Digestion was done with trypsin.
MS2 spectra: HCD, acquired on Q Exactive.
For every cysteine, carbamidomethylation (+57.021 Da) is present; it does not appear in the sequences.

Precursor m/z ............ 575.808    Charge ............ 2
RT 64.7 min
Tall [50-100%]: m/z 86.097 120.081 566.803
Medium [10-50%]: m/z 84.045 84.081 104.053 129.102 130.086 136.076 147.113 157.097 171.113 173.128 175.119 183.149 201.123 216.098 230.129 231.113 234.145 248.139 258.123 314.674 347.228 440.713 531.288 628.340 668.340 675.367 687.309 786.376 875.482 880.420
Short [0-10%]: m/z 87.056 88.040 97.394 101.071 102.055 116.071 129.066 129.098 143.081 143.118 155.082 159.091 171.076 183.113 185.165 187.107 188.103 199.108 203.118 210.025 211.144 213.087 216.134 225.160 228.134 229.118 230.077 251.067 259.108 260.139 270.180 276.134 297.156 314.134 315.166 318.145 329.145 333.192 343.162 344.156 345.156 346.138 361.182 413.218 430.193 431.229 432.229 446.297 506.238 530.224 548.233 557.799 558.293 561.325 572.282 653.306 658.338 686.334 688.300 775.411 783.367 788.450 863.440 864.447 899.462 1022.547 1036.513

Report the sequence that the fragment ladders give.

Precursor at m/z 575.808 and 2+, hence neutral mass 1149.601 Da.

y series, C-terminal residue first, counted from water plus a proton (19.018):
y1 147.113: +128.095 = K
y2 234.145: +87.032 = S
y3 347.228: +113.083 = L/I
y4 446.297: +99.069 = V
y5 561.325: +115.028 = D
y6 675.367: +114.042 = N
y7 788.450: +113.083 = L/I
y8 875.482: +87.032 = S
y9 1022.547: +147.065 = F
The whole peptide (MH+) lies 128.06 above the last y ion, matching Q

The spectrum is assigned to QFSLNDVLSK, calculated mass 1149.603 Da. Caveat: nothing in these steps tells L from I.

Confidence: very strong, 99%
Peak assignments:
immonium Q-NH3 84.045
immonium K-NH3 84.081
immonium L/I 86.097
immonium N 87.056
immonium D 88.040
a1+ 101.071
immonium F 120.081
y1-H2O+ 129.102
y1-NH3+ 130.086
y1+ 147.113
internal-SL-CO 173.128
internal-SL-H2O 183.113
internal-SL 201.123
y2-H2O+ 216.134
internal-LN 228.134
internal-ND 230.077
y2+ 234.145
a2+ 248.139
b2-H2O+ 258.123
b2-NH3+ 259.108
b2+ 276.134
internal-SLN-H2O 297.156
internal-SLN 315.166
internal-NDV 329.145
internal-LND 343.162
b3-H2O+ 345.156
b3-NH3+ 346.138
y3+ 347.228
internal-SLND 430.193
y4+ 446.297
y5+ 561.325
precursor-H2O++ 566.803
b5-H2O+ 572.282
y6-NH3+ 658.338
y6+ 675.367
b6-H2O+ 687.309
b6-NH3+ 688.300
b7-H2O+ 786.376
y7+ 788.450
y8+ 875.482
b8-H2O+ 899.462
y9+ 1022.547